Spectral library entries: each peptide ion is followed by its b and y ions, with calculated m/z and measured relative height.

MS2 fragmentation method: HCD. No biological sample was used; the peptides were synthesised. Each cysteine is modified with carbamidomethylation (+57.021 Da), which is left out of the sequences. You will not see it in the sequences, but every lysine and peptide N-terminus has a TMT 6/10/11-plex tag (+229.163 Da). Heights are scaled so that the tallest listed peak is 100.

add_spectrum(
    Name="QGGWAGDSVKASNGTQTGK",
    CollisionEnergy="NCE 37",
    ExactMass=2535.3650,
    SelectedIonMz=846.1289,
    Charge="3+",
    msms=[(358.229, 67, "b1"), (376.276, 25, "y1"), (415.250, 17, "b2"), (433.297, 33, "y2"), (472.272, 25, "b3"), (534.345, 42, "y3"), (658.351, 33, "b4"), (662.403, 17, "y4"), (722.901, 42, "b10++"), (725.425, 25, "y10++"), (729.388, 25, "b5"), (758.420, 33, "b11++"), (763.451, 8, "y5"), (774.959, 8, "y11++"), (801.936, 17, "b12++"), (818.475, 100, "y12++"), (820.473, 33, "y6"), (858.957, 17, "b13++"), (901.437, 83, "b7"), (904.499, 17, "y14++"), (934.516, 17, "y7"), (937.992, 8, "b15++"), (940.018, 17, "y15++"), (988.469, 17, "b8"), (1002.021, 17, "b16++"), (1021.548, 25, "y8"), (1087.537, 8, "b9"), (1090.079, 33, "y18++"), (1092.585, 25, "y9")]
)

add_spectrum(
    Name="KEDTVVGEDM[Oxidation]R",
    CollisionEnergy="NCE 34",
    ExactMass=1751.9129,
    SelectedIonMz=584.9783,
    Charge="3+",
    msms=[(175.119, 4, "y1"), (294.218, 2, "b1++"), (322.154, 39, "y2"), (358.739, 4, "b2++"), (416.252, 39, "b3++"), (437.181, 2, "y3"), (466.776, 7, "b4++"), (516.310, 14, "b5++"), (565.845, 17, "b6++"), (594.355, 5, "b7++"), (623.245, 2, "y5"), (658.877, 8, "b8++"), (716.390, 100, "b9++"), (722.314, 2, "y6"), (789.908, 2, "b10++"), (922.430, 3, "y8")]
)

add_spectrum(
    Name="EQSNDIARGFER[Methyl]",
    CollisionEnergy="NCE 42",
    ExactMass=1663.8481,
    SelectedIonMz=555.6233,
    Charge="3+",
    msms=[(189.135, 68, "y1"), (318.177, 5, "y2"), (339.688, 3, "y5++"), (359.213, 27, "b1"), (375.206, 8, "y6++"), (431.748, 100, "y7++"), (465.246, 5, "y3"), (487.271, 25, "b2"), (489.262, 4, "y8++"), (522.267, 42, "y4"), (572.301, 4, "b8++"), (574.303, 15, "b3"), (589.799, 6, "y10++"), (600.812, 3, "b9++"), (653.829, 9, "y11++"), (674.346, 8, "b10++"), (688.346, 10, "b4"), (738.868, 6, "b11++"), (803.373, 61, "b5"), (862.489, 1, "y7"), (916.457, 4, "b6"), (987.494, 2, "b7")]
)